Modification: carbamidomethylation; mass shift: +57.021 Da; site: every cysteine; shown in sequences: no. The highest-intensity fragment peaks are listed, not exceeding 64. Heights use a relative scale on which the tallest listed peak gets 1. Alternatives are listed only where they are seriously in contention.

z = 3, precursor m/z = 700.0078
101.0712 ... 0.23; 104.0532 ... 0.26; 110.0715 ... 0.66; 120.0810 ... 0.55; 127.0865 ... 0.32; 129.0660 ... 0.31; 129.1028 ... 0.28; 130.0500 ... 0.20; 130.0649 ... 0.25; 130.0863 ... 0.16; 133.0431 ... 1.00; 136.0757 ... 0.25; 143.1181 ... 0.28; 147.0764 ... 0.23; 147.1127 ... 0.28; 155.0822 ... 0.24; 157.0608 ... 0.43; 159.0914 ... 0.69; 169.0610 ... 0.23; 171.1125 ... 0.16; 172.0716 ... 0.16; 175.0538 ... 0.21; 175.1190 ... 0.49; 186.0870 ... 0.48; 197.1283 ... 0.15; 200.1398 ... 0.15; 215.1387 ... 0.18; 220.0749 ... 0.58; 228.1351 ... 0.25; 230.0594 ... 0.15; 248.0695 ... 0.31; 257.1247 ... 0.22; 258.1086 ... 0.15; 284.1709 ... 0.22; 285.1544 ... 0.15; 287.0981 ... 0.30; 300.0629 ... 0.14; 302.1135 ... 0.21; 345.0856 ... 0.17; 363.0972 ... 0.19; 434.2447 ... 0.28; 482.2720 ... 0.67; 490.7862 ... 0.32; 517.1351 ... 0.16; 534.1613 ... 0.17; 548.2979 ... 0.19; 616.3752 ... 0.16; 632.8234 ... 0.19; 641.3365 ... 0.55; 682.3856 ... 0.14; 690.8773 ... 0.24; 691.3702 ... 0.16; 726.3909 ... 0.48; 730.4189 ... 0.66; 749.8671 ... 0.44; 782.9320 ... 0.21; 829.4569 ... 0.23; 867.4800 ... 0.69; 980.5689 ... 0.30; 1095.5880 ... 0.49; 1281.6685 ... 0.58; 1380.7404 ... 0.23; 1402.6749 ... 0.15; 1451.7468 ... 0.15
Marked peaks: immonium Q at 101.07 | immonium H at 110.07 | a_1+ at 133.04 | int(AV-CO) at 143.12 | immonium W at 159.09 | int(AV) at 171.11 | int(GN) at 172.07 | y_1+ at 175.12 | int(TL-H2O) at 197.13 | int(NI-CO) at 200.14 | int(TL) at 215.14 | a_2+ at 220.07 | int(NI) at 228.14 | b_2-H2O+ at 230.06 | b_2+ at 248.07 | int(GNI) at 285.15 | int(DGN) at 287.10 | int(WD) at 302.11 | b_3-H2O+ at 345.09 | b_3+ at 363.10 | y_7++ at 434.24 | y_8-NH3++ at 482.27 | y_8++ at 490.79 | b_5-NH3+ at 517.14 | b_5+ at 534.16 | y_9++ at 548.30 | y_5+ at 616.38 | y_10-NH3++ at 632.82 | y_10++ at 641.34 | y_11++ at 690.88 | y_12++ at 726.39 | y_6+ at 730.42 | y_13++ at 782.93 | y_7+ at 867.48 | y_8+ at 980.57 | y_9+ at 1095.59 | y_10+ at 1281.67 | y_11+ at 1380.74
Rank 1: CSDGNIAVWDLHNQTLVR
Confidence in the match: 99%
Mods: only the fixed ones
Molecular formula: C89H140N28O29S
Calculated monoisotopic mass: 2097.0062 Da
Error: -2.2 ppm
Explained intensity: 66%
Bond coverage: 12 of 17
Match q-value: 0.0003
Observed mass: 2097.002 Da
Order not shown by the fragments: C1-S2, G4-N5, Q14-V17

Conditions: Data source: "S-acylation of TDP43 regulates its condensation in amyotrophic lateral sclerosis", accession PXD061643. Sample from Homo sapiens. Sample conditions: strain: SH-SY5Y; material: cells; genotype: TurboID-TDP43 wild type; extract: streptavidin pull-down. The peptides result from digestion with trypsin. Peptides were fragmented with HCD and the spectra were recorded on Q Exactive.